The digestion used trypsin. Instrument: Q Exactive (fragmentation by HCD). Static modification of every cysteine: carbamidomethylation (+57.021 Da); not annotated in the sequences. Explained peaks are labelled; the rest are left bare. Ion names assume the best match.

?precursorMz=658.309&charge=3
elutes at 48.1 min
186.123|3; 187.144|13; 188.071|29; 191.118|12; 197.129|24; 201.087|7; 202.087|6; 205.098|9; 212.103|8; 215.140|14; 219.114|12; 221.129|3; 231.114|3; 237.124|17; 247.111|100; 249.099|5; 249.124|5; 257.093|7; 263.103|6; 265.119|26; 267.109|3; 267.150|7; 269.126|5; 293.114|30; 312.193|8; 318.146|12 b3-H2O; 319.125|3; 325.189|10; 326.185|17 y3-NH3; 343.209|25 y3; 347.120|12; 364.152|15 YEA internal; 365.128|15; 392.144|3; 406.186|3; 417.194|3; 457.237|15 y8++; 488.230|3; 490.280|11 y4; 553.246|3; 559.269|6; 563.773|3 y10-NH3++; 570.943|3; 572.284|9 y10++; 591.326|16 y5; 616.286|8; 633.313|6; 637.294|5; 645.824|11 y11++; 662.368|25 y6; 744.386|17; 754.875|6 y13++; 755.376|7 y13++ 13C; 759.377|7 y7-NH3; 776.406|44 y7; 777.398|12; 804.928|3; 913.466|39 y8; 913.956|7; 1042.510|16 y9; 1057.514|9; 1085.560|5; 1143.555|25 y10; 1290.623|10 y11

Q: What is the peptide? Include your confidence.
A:
#1 ATYEAFFTEHNATFPAR (prob. 99%)